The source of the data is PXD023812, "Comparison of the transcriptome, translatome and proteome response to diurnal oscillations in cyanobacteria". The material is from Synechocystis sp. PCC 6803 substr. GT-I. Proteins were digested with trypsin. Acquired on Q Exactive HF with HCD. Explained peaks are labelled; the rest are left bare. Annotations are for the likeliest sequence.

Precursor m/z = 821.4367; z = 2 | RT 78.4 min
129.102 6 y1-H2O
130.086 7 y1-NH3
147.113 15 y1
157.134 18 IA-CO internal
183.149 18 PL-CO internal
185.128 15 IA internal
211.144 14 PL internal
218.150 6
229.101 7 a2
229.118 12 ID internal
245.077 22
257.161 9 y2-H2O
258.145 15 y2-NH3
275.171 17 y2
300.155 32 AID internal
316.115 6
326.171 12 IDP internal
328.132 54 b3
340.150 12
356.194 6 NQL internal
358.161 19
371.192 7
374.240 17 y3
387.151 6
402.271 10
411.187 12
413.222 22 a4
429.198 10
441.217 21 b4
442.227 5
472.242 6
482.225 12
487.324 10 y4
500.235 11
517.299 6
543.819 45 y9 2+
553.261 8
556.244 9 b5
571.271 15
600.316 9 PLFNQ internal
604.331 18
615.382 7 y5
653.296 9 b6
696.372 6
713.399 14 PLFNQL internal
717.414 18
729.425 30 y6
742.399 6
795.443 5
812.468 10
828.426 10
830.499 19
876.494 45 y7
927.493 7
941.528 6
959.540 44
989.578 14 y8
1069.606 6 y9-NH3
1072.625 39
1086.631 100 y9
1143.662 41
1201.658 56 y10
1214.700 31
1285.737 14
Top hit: C(+39.99)IAIDPLFNQLVQK (0.70)